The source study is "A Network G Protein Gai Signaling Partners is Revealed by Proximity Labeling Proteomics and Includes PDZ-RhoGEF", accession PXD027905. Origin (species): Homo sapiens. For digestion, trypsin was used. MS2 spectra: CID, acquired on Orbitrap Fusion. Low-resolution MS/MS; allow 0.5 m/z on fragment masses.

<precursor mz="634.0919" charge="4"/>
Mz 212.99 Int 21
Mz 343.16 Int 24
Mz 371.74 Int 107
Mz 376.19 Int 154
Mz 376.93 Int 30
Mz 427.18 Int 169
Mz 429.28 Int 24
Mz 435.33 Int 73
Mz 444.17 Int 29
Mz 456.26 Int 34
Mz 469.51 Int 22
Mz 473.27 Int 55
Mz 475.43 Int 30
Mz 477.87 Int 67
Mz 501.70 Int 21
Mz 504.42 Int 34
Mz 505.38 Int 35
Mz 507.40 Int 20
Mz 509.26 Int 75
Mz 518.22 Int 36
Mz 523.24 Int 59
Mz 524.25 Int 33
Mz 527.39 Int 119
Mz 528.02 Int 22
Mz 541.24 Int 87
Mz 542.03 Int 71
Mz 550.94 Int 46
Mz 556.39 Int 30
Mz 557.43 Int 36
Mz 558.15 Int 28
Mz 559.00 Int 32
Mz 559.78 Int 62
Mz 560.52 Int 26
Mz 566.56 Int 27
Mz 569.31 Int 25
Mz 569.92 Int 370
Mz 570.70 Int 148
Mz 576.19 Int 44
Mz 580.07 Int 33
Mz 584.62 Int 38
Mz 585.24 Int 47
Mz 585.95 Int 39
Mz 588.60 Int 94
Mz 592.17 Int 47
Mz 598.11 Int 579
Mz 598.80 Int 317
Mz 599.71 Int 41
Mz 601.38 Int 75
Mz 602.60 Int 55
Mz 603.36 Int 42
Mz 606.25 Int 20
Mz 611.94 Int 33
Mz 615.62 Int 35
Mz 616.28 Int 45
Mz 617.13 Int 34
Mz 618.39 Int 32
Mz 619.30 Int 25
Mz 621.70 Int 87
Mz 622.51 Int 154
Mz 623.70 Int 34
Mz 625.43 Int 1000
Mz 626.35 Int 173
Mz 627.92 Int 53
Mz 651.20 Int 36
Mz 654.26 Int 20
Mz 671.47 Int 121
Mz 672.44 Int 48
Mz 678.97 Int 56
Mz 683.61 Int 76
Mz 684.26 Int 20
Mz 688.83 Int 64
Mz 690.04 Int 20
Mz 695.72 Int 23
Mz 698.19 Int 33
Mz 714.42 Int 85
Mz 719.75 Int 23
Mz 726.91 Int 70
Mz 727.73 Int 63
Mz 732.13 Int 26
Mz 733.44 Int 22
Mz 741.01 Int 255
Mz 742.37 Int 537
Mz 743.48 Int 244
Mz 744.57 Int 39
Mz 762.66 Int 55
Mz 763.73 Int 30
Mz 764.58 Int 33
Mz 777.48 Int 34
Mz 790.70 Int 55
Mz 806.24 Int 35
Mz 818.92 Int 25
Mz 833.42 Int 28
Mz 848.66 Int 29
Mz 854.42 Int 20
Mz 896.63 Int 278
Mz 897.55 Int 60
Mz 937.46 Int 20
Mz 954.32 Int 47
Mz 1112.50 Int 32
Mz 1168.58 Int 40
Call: [+229.1629]-VDINAPDVDVQGPDWH[+57.0215]LK[+229.1629] (confidence 65%) / [+229.1629]-VDINAPDVDVQGPD[+57.0215]WHLK[+229.1629] (confidence 5%)
Same sequence; the site is what is uncertain.
Neutral mass: 2532.338 Da
Interpreted peaks, taking the likeliest candidate: b5^2 = 371.74, y1 = 376.19, b2 = 444.17, y11^3 or b8^2 = 527.39, y6^2 = 541.24, b3 = 557.43, y7^2 = 569.92, y13^3 = 598.11, y14^3 = 621.70, b10-H2O^2 = 625.43, b4 = 671.47, b4 M+1 = 672.44, a5 = 714.42, y10^2 = 741.01, b5 = 742.37, b5 M+1 = 743.48, y13^2 = 896.63, b9 = 1168.58